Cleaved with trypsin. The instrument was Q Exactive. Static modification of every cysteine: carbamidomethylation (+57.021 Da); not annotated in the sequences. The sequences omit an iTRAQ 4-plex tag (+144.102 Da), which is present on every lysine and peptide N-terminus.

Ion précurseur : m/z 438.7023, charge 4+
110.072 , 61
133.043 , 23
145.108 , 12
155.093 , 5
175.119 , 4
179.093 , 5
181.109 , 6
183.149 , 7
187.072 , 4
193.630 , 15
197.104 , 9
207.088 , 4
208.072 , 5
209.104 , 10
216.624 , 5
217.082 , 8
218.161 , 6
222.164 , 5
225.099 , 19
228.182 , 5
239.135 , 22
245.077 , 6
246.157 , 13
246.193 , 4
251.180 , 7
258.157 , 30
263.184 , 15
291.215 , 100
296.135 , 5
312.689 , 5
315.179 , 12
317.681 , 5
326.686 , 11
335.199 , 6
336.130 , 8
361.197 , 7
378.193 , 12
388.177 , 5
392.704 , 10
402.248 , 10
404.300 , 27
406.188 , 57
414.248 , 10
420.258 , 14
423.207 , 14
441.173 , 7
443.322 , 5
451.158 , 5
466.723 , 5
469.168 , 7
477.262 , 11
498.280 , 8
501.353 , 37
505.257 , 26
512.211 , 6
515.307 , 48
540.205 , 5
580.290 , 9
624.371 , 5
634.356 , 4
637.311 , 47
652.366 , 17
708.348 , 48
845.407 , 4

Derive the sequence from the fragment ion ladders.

With a charge of 4+, the precursor at m/z 438.7023 amounts to 1750.780 Da as a neutral molecule.

y ladder, read from the C-terminal end, beginning with water plus a proton (19.018):
y1 291.215: +272.197 = K(+144.10)
y2 420.258: +129.043 = E
y3 580.290: +160.032 = C(+57.02)
y4 637.311: +57.021 = G
y5 708.348: +71.037 = A
y6 845.407: +137.059 = H
End of the y ladder to MH+: 906.38 = an unresolved gap

Reading from the N-terminal end, the b series starts at a proton (1.007):
b1 246.157: +245.150 = T with the terminal +144.10
b2 406.188: +160.031 = C(+57.02)
b3 505.257: +99.069 = V

Between the cleavages of b 505.257 and y 845.407, by the precursor mass: 402.13 = an unresolved gap

The steps fix TCV{402.13}HAGCEK, where a mass stands for residues that they leave open.

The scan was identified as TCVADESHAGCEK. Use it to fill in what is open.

Gap 402.13 -> ADES (402.139)
Peptide mass: 1750.786 Da (calculated).

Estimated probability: 99%
Peak annotations: imm(H) at 110.072; imm(C(cam)) at 133.043; intact tag at 145.108; internal-HA-CO at 181.109; internal-AD at 187.072; internal-SH-CO at 197.104; internal-SH-H2O at 207.088; internal-HA at 209.104; internal-ES at 217.082; a1 at 218.161; internal-SH at 225.099; internal-DE at 245.077; b1 at 246.157; y1 at 291.215; internal-SHA at 296.135; a2 at 378.193; b2-H2O at 388.177; y2-H2O at 402.248; b2 at 406.188; y2 at 420.258; y6^2 at 423.207; y7^2 at 466.723; internal-DESH at 469.168; a3 at 477.262; b3 at 505.257; y3 at 580.290; y4 at 637.311; y5 at 708.348; y6 at 845.407